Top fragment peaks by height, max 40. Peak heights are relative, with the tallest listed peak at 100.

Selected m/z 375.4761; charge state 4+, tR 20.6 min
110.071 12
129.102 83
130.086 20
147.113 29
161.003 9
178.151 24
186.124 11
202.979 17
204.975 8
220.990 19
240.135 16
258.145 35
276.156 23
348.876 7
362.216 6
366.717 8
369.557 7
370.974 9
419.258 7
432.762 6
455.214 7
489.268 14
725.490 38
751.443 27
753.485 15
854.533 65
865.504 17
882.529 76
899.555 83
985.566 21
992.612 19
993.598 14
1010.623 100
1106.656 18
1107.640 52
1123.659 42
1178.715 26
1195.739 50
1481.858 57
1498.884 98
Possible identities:
1) RLRKQAEKNVEK, probability 90%
Modified residues: none | Chemical formula: C63H115N23O19 | Theoretical neutral mass: 1497.8740 Da | Error: +0.9 ppm | Share of listed intensity explained: 61% | Backbone bonds with an ion: 5 of 11 | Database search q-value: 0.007 | From protein: Large ribosomal subunit protein uL13 (RPL13A, P40429) | Protein positions: 176-187 | Taxon: Homo sapiens | Observed mass: 1497.875 Da | Order taken from the database: R1-A6, N9-V10
Interpreted peaks:
mz,ion
1010.623,b8
1498.884,prec
129.102,y1-H2O
882.529,b7
854.533,a7
1107.640,b9-NH3
725.490,a6
258.145,y2-H2O
147.113,y1
276.156,y2
130.086,y1-NH3
992.612,b8-H2O
1106.656,b9-H2O
865.504,b7-NH3
753.485,b6
993.598,b8-NH3
489.268,y4
370.974,prec-H2O^4
432.762,b7-H2O^2

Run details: The sample material stems from Homo sapiens. Experimental condition: strain: ECN90 beta-cell line; material: pancreatic beta cells; treatment: interferon-alpha; fraction: odd HPLC fractions pool. Protease: none. Data were collected on Q Exactive HF.